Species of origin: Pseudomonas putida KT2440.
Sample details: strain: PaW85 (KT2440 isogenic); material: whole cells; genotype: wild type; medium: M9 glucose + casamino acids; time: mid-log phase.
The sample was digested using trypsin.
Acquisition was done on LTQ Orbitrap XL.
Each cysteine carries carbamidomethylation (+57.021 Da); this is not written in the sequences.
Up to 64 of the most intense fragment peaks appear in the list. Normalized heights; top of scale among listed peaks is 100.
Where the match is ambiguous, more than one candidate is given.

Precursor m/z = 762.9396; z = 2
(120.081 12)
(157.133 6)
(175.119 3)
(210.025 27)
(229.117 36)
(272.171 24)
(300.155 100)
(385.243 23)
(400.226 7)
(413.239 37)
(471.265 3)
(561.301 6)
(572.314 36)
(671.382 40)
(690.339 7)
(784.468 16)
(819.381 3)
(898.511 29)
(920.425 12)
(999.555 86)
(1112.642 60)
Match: LDAIITNLVTAQPR, 0.85 / LDAILTNLVTAQPR, 0.10
Modified residues: none; Calculated mass: 1523.8671 Da; Precursor mass error: -1.6 ppm; Bonds covered: 12 of 13; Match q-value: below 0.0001; Protein: Amino acid ABC transporter, periplasmic amino acid-binding protein (PP_0657, Q88Q41); Residues whose order the peaks leave open: L1-D2
Fragment assignments for the first candidate:
mz,ion
300.155,b3+
999.555,y9+
1112.642,y10+
671.382,y6+
413.239,b4+
572.314,y5+
229.117,b2+
898.511,y8+
272.171,y2+
385.243,a4+
784.468,y7+
400.226,y3+
471.265,y4+
175.119,y1+